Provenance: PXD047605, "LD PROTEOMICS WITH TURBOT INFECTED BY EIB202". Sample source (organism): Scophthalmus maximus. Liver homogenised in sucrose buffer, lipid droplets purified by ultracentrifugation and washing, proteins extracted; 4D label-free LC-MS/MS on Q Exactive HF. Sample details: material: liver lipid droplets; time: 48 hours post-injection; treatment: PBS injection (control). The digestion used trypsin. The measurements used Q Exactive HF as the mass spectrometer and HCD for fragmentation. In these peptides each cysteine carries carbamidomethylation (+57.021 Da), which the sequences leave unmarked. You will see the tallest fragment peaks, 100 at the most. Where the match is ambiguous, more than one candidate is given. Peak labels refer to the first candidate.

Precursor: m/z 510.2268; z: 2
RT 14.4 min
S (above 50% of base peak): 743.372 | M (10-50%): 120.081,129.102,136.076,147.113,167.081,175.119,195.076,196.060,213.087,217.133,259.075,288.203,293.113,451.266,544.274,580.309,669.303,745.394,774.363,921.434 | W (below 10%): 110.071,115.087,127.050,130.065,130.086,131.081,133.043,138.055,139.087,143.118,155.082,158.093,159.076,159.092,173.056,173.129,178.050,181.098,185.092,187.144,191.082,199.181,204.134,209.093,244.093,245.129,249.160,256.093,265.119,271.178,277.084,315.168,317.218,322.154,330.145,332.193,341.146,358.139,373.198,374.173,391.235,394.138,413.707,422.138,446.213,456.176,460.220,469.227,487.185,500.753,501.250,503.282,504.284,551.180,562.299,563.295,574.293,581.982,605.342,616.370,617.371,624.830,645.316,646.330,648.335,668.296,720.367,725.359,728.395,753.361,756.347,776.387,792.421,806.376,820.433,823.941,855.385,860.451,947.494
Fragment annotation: 136.076 immonium Y | 158.093 y1-NH3 | 175.119 y1 | 213.087 b2-CH4SO | 259.075 b2-H2O | 271.178 y2-NH3 | 277.084 b2 | 288.203 y2 | 422.138 b3-H2O | 451.266 y3 | 456.176 internal YEY | 551.180 b4-H2O | 562.299 y4-H2O | 580.309 y4 | 725.359 y5-H2O | 743.372 y5
Suggested sequence: EM[Oxidation]YEYIR
Certainty: high
Theoretical neutral mass: 1018.4430 Da; Intensity explained: 41%; From protein: NADH:ubiquinone oxidoreductase subunit C2 (ndufc2, A0A8D3D0B2); Position in protein: 84-90; Precursor neutral mass: 1018.439 Da